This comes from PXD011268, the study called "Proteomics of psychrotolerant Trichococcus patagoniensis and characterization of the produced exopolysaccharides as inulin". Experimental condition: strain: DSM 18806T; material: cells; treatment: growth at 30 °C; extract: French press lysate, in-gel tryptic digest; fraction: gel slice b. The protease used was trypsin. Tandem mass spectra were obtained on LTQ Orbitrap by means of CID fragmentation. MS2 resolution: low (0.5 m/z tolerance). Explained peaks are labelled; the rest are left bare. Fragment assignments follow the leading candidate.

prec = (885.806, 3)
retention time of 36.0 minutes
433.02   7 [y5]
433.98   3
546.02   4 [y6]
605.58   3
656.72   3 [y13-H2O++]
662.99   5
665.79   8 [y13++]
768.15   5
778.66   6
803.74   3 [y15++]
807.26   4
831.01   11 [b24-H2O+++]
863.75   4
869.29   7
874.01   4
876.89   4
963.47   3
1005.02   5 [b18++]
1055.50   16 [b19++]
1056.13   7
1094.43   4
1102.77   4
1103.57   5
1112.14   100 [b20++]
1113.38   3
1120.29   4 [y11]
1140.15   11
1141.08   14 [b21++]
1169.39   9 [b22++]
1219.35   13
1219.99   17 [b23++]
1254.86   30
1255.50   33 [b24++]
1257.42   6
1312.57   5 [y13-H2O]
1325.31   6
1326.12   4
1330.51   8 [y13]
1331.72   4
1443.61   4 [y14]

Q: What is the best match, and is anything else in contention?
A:
#1 SKYVGSVNLTYIPLSEKETIGGTAQ	high, 99%

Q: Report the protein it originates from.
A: Citrate synthase (C8U37_101224, A0A2T5IRC6), residues 358 to 382.

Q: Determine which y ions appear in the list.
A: y5, y6, y11, y13, y14 and y15.

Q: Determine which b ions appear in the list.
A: b18, b19, b20, b21, b22, b23 and b24.

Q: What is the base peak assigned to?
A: Ion b20++ is the peak at m/z 1112.14: the first 20 residues (SKYVGSVNLTYIPLSEKETI), charge 2+.